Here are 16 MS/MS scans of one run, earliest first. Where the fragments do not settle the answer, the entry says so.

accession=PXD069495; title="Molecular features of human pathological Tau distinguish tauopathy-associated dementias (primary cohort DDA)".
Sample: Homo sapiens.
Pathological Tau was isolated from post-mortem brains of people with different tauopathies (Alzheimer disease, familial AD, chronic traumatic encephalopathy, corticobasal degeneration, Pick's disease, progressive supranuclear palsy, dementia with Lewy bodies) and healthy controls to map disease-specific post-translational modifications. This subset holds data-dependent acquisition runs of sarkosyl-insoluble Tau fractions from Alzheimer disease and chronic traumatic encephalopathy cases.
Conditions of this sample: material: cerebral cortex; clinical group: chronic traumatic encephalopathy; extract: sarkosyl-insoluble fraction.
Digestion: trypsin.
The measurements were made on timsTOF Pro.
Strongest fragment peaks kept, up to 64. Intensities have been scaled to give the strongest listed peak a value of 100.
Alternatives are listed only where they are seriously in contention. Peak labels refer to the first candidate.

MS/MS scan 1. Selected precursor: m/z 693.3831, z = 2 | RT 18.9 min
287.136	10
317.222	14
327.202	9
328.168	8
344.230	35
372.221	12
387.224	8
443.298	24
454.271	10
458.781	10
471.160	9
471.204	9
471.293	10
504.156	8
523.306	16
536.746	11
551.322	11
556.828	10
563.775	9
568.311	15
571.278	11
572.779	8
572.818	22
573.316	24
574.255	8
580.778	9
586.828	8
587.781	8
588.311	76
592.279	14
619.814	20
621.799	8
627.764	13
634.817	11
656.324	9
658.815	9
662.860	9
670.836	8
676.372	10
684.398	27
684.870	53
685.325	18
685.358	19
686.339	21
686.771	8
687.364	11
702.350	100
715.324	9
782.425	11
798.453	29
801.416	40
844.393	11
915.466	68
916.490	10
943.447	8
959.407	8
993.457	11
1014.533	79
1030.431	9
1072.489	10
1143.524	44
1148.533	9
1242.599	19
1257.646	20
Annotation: 588.311 is y(5), 702.350 is y(6) +N, 801.416 is y(7) +V, 915.466 is y(8) +N, 1014.533 is y(9) +V, 1257.646 is y(12) +GSV, 372.221 is b(4), 471.293 is b(5) +V, 684.398 is b(7) +NV, 798.453 is b(8) +N, 571.278 is y(5)-NH3, 685.325 is y(6)-NH3, 454.271 is b(5)-NH3, 568.311 is b(6)-NH3, 344.230 is a(4), 443.298 is a(5), 684.870 is precursor-NH3++
Likeliest peptide: KGSVVNVNPTNTR (prob. 99%)
Precursor error: +6.8 ppm | Residues whose order the peaks leave open: G2-V4, P9-R13

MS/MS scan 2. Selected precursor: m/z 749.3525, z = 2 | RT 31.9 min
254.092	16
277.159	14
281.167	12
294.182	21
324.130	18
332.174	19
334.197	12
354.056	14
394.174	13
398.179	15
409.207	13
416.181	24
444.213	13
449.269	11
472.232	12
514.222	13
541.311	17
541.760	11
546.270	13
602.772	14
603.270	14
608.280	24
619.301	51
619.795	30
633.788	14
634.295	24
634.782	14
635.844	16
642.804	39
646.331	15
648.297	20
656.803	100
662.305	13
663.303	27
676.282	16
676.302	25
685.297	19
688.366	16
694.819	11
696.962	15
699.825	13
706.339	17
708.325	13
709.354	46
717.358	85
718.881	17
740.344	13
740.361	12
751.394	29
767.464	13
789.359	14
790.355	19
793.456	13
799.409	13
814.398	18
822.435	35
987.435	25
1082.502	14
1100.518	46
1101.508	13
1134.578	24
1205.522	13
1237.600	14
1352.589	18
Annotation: 294.182 is y(2) +FK, 409.207 is y(3) +D, 709.354 is y(6) +GDK, 822.435 is y(7) +I, 1100.518 is y(9) +DY, 1237.600 is y(10) +H, 619.301 is y(10)++, 398.179 is b(3) +M[Oxidation]LH, 676.282 is b(5) +DY, 789.359 is b(6) +I, 602.772 is b(10)++, 676.302 is b(11)++ +F, 277.159 is y(2)-NH3, 1082.502 is y(9)-H2O, 541.760 is y(9)-H2O++, 717.358 is precursor-CH4SO++, 740.344 is precursor-H2O++, 416.181 is internal GDKD, 603.270 is b(10)++ iso1
Likeliest peptide: M[Oxidation]LHDYIGDKDFK (prob. 99%)
Precursor error: -4.3 ppm | Residues whose order the peaks leave open: M1-L2, D4-Y5, G7-K9

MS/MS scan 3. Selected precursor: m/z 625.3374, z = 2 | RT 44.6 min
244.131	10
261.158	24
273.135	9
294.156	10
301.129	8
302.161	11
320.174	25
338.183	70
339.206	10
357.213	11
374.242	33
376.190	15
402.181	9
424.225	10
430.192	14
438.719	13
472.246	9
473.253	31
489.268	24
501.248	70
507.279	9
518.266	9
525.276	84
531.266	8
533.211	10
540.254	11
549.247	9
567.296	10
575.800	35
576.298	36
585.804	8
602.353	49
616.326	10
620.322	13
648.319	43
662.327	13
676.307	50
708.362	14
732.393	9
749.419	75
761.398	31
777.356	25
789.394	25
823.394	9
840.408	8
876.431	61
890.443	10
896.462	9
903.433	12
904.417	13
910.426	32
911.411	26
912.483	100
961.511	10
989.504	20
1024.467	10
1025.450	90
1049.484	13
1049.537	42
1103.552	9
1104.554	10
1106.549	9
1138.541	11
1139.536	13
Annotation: 261.158 is y(2) +NK, 374.242 is y(3) +L, 489.268 is y(4) +D, 602.353 is y(5) +I, 749.419 is y(6) +F, 912.483 is y(7) +Y, 1049.537 is y(8) +H, 525.276 is y(8)++, 575.800 is y(9)++ +T, 338.183 is b(3) +VTH, 501.248 is b(4) +Y, 648.319 is b(5) +F, 761.398 is b(6) +I, 876.431 is b(7) +D, 438.719 is b(7)++, 989.504 is b(8) +L, 1103.552 is b(9) +N, 244.131 is y(2)-NH3, 357.213 is y(3)-NH3, 472.246 is y(4)-NH3, 732.393 is y(6)-NH3, 567.296 is y(9)-NH3++, 320.174 is b(3)-H2O, 473.253 is a(4), 620.322 is a(5), 961.511 is a(8), 616.326 is precursor-H2O++, 273.135 is internal HY-CO, 301.129 is internal HY, 376.190 is internal FID, 402.181 is internal THY, 424.225 is internal YFI, 549.247 is internal THYF, 576.298 is y(9)++ iso1, 1104.554 is b(9) iso1
Likeliest peptide: VTHYFIDLNK (prob. 99%)
Precursor error: +8.0 ppm | Protein: Phytanoyl-CoA hydroxylase-interacting protein (PHYHIP, Q92561) | Organism: Homo sapiens | Residues whose order the peaks leave open: none

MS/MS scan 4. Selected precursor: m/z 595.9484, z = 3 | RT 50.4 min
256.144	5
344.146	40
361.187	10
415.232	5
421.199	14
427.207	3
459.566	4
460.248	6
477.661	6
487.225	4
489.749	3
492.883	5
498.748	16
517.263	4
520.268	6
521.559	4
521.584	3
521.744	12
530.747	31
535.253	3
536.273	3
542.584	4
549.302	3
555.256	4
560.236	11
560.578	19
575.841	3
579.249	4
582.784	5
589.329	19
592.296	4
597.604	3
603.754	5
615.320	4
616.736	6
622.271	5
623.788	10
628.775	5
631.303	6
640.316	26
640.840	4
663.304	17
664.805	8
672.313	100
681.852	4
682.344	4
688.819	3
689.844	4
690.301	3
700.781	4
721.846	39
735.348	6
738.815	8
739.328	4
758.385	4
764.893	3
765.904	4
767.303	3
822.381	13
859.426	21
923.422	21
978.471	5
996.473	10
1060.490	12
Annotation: 361.187 is y(3) +ADR, 460.248 is y(4) +V, 735.348 is y(6) +M[Oxidation]Q, 822.381 is y(7) +S, 923.422 is y(8) +T, 1060.490 is y(9) +H, 530.747 is y(9)++, 623.788 is y(10)++ +W, 672.313 is y(11)++ +P, 721.846 is y(12)++ +V, 344.146 is b(3) +DDI, 758.385 is y(7)-CH4SO, 859.426 is y(8)-CH4SO, 498.748 is y(9)-CH4SO++, 521.744 is y(9)-H2O++, 640.316 is y(11)-CH4SO++, 663.304 is y(11)-H2O++, 689.844 is y(12)-CH4SO++, 421.199 is internal PWH, 520.268 is internal VPWH
Likeliest peptide: DDIVPWHTSM[Oxidation]QVADR (prob. 99%)
Precursor error: +4.6 ppm | Protein: Palmitoyl-protein thioesterase ABHD10, mitochondrial (ABHD10, Q9NUJ1) | Organism: Homo sapiens | Residues whose order the peaks leave open: D1-I3, M10-Q11, A13-R15

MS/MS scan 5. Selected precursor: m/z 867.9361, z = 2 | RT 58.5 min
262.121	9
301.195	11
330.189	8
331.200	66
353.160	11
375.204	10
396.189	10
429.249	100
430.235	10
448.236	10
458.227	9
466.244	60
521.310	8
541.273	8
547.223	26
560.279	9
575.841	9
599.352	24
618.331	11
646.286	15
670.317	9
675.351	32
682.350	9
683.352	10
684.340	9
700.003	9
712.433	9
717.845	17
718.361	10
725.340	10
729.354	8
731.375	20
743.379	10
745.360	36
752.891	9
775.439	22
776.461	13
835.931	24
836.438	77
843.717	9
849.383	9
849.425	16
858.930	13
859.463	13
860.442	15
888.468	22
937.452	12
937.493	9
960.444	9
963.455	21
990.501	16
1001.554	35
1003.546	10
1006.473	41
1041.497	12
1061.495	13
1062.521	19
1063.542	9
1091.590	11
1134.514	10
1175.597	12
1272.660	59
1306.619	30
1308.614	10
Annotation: 429.249 is y(5), 599.352 is y(7) +GL, 712.433 is y(8) +I, 859.463 is y(9) +M[Oxidation], 430.235 is y(9)++, 990.501 is y(10) +M, 547.223 is b(4), 646.286 is b(5) +V, 745.360 is b(6) +V, 1306.619 is b(11), 835.931 is precursor-CH4SO++, 858.930 is precursor-H2O++
Likeliest peptide: KDC[Propionamide]EVVMM[Oxidation]IGLPGAGK (prob. 85%) or KDC[Propionamide]EVVM[Oxidation]MIGLPGAGK (prob. 5%)
Precursor error: +3.6 ppm | Protein: Heterogeneous nuclear ribonucleoprotein U (HNRNPU, Q00839) | Organism: Homo sapiens | Residues whose order the peaks leave open: K1-E4, G10-L11, P12-K16

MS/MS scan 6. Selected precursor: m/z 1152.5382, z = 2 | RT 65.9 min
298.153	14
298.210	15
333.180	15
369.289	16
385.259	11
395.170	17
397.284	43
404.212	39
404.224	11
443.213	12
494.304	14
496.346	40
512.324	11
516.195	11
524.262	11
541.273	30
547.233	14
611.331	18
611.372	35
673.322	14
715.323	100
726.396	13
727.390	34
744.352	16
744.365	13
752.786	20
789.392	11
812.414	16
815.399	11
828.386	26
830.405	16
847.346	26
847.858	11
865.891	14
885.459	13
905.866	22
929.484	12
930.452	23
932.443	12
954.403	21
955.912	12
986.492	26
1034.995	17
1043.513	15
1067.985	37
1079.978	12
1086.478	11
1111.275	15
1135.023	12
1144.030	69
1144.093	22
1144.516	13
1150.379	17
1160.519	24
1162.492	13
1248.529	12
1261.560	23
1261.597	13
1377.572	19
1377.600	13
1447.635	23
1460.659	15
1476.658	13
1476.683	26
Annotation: 333.180 is y(3) +ADK, 404.212 is y(4) +A, 541.273 is y(5) +H, 715.323 is y(6) +C[Propionamide], 986.492 is y(9) +GTI, 1160.519 is y(10) +C[Propionamide], 1261.560 is y(11) +T, 1447.635 is y(13) +AD, 847.346 is y(15)++ +DM, 954.403 is y(17)++ +VD, 397.284 is b(4), 496.346 is b(5) +V, 611.372 is b(6) +D, 726.396 is b(7) +D, 1043.513 is b(10) +MAD, 1476.683 is b(14), 369.289 is a(4), 1144.030 is precursor-NH3++, 395.170 is internal HAAD, 443.213 is internal LVDD
Likeliest peptide: VAILVDDMADTC[Propionamide]GTIC[Propionamide]HAADK (prob. 99%)
Precursor error: +1.0 ppm | Residues whose order the peaks leave open: V1-L4, A9-D10, G13-T14, A19-K21

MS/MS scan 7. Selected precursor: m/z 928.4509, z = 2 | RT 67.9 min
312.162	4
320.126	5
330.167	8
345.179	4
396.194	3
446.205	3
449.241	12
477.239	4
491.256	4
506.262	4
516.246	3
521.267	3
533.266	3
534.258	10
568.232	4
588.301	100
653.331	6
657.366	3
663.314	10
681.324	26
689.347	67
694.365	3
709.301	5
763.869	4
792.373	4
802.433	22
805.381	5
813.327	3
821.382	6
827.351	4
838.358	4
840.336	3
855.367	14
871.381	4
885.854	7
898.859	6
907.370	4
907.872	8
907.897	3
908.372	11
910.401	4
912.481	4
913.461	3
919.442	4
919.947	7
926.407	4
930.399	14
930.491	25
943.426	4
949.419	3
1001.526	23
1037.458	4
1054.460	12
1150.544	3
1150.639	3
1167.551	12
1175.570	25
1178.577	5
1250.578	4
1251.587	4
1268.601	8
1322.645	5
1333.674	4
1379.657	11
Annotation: 588.301 is y(5), 689.347 is y(6) +T, 802.433 is y(7) +I, 930.491 is y(8) +Q, 1001.526 is y(9) +A, 1175.570 is y(10) +C[Propionamide], 1322.645 is y(11) +F, 1379.657 is y(12) +G, 763.869 is y(13)++ +F, 821.382 is y(14)++ +D, 330.167 is b(3) +LTD, 477.239 is b(4) +F, 534.258 is b(5) +G, 681.324 is b(6) +F, 855.367 is b(7) +C[Propionamide], 926.407 is b(8) +A, 1054.460 is b(9) +Q, 1167.551 is b(10) +I, 1268.601 is b(11) +T, 345.179 is y(3)-NH3, 912.481 is y(8)-H2O, 913.461 is y(8)-NH3, 516.246 is b(5)-H2O, 663.314 is b(6)-H2O, 1250.578 is b(11)-H2O, 1251.587 is b(11)-NH3, 449.241 is a(4), 506.262 is a(5), 653.331 is a(6), 919.442 is precursor-H2O++, 919.947 is precursor-NH3++, 320.126 is internal DFG
Likeliest peptide: LTDFGFC[Propionamide]AQITPEQSK (prob. 99%)
Precursor error: +2.7 ppm | Residues whose order the peaks leave open: L1-T2, P12-K16

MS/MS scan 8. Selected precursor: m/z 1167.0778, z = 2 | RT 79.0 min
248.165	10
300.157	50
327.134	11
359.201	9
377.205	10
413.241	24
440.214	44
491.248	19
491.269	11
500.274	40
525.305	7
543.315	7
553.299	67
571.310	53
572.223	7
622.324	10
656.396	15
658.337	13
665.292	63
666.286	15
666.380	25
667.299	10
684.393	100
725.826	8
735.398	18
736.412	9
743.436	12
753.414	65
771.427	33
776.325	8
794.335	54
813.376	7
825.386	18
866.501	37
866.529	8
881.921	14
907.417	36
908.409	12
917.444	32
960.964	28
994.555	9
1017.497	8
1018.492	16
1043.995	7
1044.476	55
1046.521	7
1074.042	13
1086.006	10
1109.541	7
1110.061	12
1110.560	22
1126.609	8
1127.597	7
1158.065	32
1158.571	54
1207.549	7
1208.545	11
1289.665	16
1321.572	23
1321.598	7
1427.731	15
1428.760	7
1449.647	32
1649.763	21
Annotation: 248.165 is y(2) +TK, 377.205 is y(3) +E, 491.248 is y(4) +N, 665.292 is y(5) +C[Propionamide], 794.335 is y(6) +E, 907.417 is y(7) +L, 1044.476 is y(8) +H, 1207.549 is y(9) +Y, 1321.572 is y(10) +N, 1449.647 is y(11) +Q, 1649.763 is y(13) +SI, 825.386 is y(13)++, 881.921 is y(14)++ +L, 917.444 is y(15)++ +A, 960.964 is y(16)++ +S, 1017.497 is y(17)++ +L, 1074.042 is y(18)++ +L, 300.157 is b(3) +DAL, 413.241 is b(4) +L, 500.274 is b(5) +S, 571.310 is b(6) +A, 684.393 is b(7) +L, 771.427 is b(8) +S, 1126.609 is b(11) +IQN, 1289.665 is b(12) +Y, 776.325 is y(6)-H2O, 553.299 is b(6)-H2O, 666.380 is b(7)-H2O, 753.414 is b(8)-H2O, 866.501 is b(9)-H2O, 994.555 is b(10)-H2O, 543.315 is a(6), 656.396 is a(7), 743.436 is a(8), 1158.065 is precursor-H2O++, 1158.571 is precursor-NH3++
Likeliest peptide: DALLSALSIQNYHLEC[Propionamide]NETK (prob. 99%)
Precursor error: +1.8 ppm | Protein: Spectrin beta chain, non-erythrocytic 1 (SPTBN1, Q01082) | Organism: Homo sapiens | Residues whose order the peaks leave open: D1-A2, T19-K20

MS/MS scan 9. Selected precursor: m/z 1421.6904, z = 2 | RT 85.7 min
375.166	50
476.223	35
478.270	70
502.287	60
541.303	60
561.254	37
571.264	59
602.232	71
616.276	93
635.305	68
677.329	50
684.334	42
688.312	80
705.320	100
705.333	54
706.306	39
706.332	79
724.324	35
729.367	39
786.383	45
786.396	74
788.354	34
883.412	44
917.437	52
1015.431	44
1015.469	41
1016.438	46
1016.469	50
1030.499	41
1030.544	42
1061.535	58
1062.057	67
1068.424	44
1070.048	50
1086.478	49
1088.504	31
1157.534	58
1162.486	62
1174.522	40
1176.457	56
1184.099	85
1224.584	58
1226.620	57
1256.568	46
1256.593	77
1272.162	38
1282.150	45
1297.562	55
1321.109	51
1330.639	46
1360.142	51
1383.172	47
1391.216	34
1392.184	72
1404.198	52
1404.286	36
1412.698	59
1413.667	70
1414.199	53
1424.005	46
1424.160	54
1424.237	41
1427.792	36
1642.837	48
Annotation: 729.367 is y(6), 786.396 is y(7) +G, 1015.469 is y(9) +ND, 1157.534 is y(11) +AA, 1256.593 is y(12) +V, 1184.099 is y(23)++, 375.166 is b(3) +NM[Oxidation]I, 476.223 is b(4) +T, 705.320 is b(7) +GTA, 1030.499 is b(10) +PLD, 883.412 is y(8)-H2O, 1282.150 is y(25)-H2O++, 616.276 is b(6)-H2O, 677.329 is a(7), 1412.698 is precursor-H2O++, 1016.469 is y(9) iso1
Likeliest peptide: NM[Oxidation]ITGTAPLDGC[Propionamide]ILVVAANDGPMPQTR (prob. 90%)
Precursor error: -5.7 ppm | Protein: Elongation factor Tu, mitochondrial (TUFM, P49411) | Organism: Homo sapiens | Residues whose order the peaks leave open: N1-I3, G5-A7, P8-D10, G11-V15, N19-D20, P22-R27

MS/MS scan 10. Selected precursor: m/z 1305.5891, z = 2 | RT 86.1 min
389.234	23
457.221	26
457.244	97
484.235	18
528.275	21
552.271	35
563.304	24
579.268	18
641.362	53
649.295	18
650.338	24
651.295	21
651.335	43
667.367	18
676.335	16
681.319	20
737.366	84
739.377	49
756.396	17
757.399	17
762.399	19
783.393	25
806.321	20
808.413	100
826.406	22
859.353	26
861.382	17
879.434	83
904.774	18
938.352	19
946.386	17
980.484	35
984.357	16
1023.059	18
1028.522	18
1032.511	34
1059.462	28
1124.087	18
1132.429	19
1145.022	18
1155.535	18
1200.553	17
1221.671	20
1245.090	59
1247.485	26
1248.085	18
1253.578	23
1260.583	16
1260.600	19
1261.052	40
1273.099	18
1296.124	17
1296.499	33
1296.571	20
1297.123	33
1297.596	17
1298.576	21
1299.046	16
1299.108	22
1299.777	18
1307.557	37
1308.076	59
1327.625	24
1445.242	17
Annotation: 389.234 is y(3) +LEK, 563.304 is y(5) +SS, 650.338 is y(6) +S, 737.366 is y(7) +S, 808.413 is y(8) +A, 879.434 is y(9) +A, 1253.578 is b(10), 1296.571 is precursor-H2O++
Likeliest peptide: LC[Propionamide]YVALDFEQEM[Oxidation]AMAASSSSLEK (prob. 75%) or LC[Propionamide]YVALDFEQEMAM[Oxidation]AASSSSLEK (prob. 15%)
Protein: POTE ankyrin domain family member I (POTEI, P0CG38) | Organism: Homo sapiens

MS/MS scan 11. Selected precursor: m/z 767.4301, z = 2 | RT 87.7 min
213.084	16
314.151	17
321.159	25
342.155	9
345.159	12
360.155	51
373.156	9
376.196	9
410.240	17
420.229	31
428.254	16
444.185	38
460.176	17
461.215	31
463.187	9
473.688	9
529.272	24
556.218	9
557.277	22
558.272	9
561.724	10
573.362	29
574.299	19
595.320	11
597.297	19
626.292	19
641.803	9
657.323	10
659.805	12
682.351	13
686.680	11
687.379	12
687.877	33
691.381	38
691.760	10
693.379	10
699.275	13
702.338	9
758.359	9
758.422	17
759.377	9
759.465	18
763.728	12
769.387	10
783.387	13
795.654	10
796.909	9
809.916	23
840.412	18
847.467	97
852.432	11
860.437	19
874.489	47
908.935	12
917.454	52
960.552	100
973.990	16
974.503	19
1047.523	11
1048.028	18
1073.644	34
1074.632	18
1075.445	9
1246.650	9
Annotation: 321.159 is y(2) +C[Propionamide]K, 420.229 is y(3) +V, 691.381 is y(6) +SLA, 847.467 is y(8) +GV, 960.552 is y(9) +L, 1073.644 is y(10) +I, 461.215 is b(5), 574.299 is b(6) +I, 687.379 is b(7) +L, 373.156 is b(4)-NH3, 444.185 is b(5)-NH3, 557.277 is b(6)-NH3, 758.422 is precursor-H2O++, 345.159 is internal AVC[Propionamide]
Likeliest peptide: FGANAILGVSLAVC[Propionamide]K (prob. 90%)
Precursor error: +4.7 ppm | Residues whose order the peaks leave open: F1-A5, G8-V9, S10-A12, C14-K15

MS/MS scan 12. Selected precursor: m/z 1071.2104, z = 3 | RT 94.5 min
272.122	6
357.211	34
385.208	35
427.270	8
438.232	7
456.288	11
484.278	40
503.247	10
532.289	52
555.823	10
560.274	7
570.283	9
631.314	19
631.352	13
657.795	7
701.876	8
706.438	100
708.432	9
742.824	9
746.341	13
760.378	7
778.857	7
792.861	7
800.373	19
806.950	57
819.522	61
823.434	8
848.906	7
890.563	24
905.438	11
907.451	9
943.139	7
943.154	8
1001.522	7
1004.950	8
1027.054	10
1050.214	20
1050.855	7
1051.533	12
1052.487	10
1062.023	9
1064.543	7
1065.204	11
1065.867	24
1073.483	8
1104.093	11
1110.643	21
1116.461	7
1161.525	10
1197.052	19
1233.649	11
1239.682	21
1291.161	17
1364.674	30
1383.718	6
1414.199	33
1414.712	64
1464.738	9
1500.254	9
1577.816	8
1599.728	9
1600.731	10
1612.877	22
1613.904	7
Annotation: 706.438 is y(6), 819.522 is y(7) +L, 890.563 is y(8) +A, 1110.643 is y(10) +GY, 555.823 is y(10)++, 1239.682 is y(11) +E, 701.876 is y(12)++ +Y, 1612.877 is y(14) +PI, 806.950 is y(14)++, 800.373 is b(16)++, 848.906 is b(17)++ +P, 1197.052 is b(23)++, 1065.204 is precursor-H2O+++, 272.122 is internal DGV, 503.247 is internal PIYE, 560.274 is internal PIYEG
Likeliest peptide: TTGIVM[Oxidation]DSGDGVTHIVPIYEGYALPHAILR (prob. 90%)
Precursor error: -9.0 ppm | Protein: Beta-actin-like protein 2 (ACTBL2, Q562R1) | Organism: Homo sapiens | Residues whose order the peaks leave open: T1-V16, G21-Y22, P25-R30

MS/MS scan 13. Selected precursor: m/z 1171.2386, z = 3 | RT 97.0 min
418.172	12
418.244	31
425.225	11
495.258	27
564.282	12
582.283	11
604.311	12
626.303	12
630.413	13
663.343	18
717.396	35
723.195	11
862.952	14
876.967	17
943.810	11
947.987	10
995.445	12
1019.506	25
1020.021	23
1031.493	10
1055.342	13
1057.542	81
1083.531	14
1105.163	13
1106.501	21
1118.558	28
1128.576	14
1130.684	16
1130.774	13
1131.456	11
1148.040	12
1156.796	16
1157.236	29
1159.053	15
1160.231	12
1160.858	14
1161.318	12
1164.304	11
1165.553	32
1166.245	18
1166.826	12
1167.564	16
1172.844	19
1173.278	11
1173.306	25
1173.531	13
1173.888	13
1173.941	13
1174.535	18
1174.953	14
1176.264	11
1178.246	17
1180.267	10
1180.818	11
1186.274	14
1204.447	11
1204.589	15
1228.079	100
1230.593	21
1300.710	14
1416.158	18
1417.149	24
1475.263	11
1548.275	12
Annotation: 418.244 is y(4), 604.311 is y(6) +AD, 717.396 is y(7) +L, 1057.542 is y(10) +PGW, 1106.501 is y(19)++, 1416.158 is y(25)++, 495.258 is b(6), 582.283 is b(7) +S, 1300.710 is b(14), 1019.506 is b(20)++, 1083.531 is b(21)++ +Q, 1228.079 is b(23)++ +C[Propionamide]D, 564.282 is b(7)-H2O, 663.343 is b(8)-H2O, 1165.553 is precursor-NH3+++
Likeliest peptide: [Gln->pyro-Glu]-QGAALASVGQLHLAWHEGLDQC[Propionamide]DPGWLADGSVR (prob. 90%)
Precursor error: +5.7 ppm | Protein: Neurocan core protein (NCAN, O14594) | Organism: Homo sapiens | Residues whose order the peaks leave open: Q1-A6, G9-A14, W15-D20, C22-D23, P24-W26, A28-D29, G30-R33

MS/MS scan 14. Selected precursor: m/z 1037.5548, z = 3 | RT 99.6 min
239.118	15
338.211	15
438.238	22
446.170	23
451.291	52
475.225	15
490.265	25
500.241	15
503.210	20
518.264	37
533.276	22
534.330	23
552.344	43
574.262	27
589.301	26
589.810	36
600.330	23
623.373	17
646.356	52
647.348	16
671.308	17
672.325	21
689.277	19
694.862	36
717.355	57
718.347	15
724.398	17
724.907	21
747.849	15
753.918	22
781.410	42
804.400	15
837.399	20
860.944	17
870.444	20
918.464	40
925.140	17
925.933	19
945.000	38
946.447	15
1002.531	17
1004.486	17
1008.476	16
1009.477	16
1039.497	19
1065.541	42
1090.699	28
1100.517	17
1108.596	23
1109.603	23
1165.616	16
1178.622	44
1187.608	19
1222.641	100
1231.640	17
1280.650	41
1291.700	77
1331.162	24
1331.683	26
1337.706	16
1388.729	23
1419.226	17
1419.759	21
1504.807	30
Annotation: 438.238 is y(3) +YQK, 781.410 is y(6) +ETL, 918.464 is y(7) +H, 1065.541 is y(8) +F, 533.276 is y(8)++, 1178.622 is y(9) +L, 589.810 is y(9)++, 1291.700 is y(10) +I, 646.356 is y(10)++, 724.398 is y(12)++ +GV, 1504.807 is y(13) +G, 945.000 is y(16)++ +PC[Propionamide]I, 338.211 is b(3) +[Gln->pyro-Glu]-QLL, 451.291 is b(4) +L, 552.344 is b(5) +T, 623.373 is b(6) +A, 1108.596 is b(10), 1222.641 is b(11) +N, 860.944 is b(16)++, 1165.616 is b(21)++, 1280.650 is b(23)++ +ET, 534.330 is b(5)-H2O, 1109.603 is b(10) iso1
Likeliest peptide: [Gln->pyro-Glu]-QLLLTADDRVNPC[Propionamide]IGGVILFHETLYQK (prob. 99%)
Precursor error: +5.0 ppm | Protein: Fructose-bisphosphate aldolase A (ALDOA, P04075) | Organism: Homo sapiens | Residues whose order the peaks leave open: Q1-L3, D7-V10, P12-I14, E22-T23, Y25-K27

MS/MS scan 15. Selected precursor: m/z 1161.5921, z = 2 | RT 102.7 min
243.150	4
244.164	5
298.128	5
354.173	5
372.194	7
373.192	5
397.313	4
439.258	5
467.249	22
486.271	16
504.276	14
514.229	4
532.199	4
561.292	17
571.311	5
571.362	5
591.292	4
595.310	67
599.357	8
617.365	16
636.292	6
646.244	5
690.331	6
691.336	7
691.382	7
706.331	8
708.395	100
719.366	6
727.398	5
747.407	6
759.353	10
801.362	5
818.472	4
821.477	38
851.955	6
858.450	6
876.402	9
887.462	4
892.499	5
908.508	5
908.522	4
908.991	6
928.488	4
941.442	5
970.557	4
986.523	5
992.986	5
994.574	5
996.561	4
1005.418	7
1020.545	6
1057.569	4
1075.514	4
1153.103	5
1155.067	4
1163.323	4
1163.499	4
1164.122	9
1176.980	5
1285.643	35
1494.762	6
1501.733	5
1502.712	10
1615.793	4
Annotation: 504.276 is y(4), 561.292 is y(5) +G, 690.331 is y(6) +E, 876.402 is y(7) +W, 1075.514 is y(9) +QA, 1285.643 is y(11) +PI, 1501.733 is y(13) +SE, 928.488 is y(16)++ +QIL, 354.173 is b(3) +[Gln->pyro-Glu]-QLE, 467.249 is b(4) +L, 595.310 is b(5) +Q, 708.395 is b(6) +I, 821.477 is b(7) +L, 908.508 is b(8) +S, 439.258 is a(4), 1153.103 is precursor-NH3++
Likeliest peptide: [Gln->pyro-Glu]-QLELQILSEPIQAWEGEDIK (prob. 99%)
Precursor error: -4.1 ppm | Protein: Rho guanine nucleotide exchange factor 6 (ARHGEF6, Q15052) | Organism: Homo sapiens | Residues whose order the peaks leave open: Q1-E3, P10-I11, Q12-A13, E17-K20

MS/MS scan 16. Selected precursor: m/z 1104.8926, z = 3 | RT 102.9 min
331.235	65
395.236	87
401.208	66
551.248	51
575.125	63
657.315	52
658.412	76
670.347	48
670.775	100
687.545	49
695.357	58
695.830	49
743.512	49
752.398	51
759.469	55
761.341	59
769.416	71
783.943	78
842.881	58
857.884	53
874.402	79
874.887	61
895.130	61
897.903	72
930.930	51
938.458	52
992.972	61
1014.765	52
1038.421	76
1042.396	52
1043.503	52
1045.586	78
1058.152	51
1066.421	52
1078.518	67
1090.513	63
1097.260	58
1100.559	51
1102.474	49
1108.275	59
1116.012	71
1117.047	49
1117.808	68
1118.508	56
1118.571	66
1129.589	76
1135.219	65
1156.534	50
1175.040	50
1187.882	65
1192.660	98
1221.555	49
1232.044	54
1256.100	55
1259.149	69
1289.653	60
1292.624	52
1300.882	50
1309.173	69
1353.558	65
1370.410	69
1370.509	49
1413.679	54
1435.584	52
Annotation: 331.235 is y(3) +IAK, 658.412 is y(6) +DVI, 759.469 is y(7) +T, 874.402 is b(15)++
Likeliest peptide: EIYTHVTC[Propionamide]ATDTNNIQFVFDAVTDVIIAK (prob. 60%)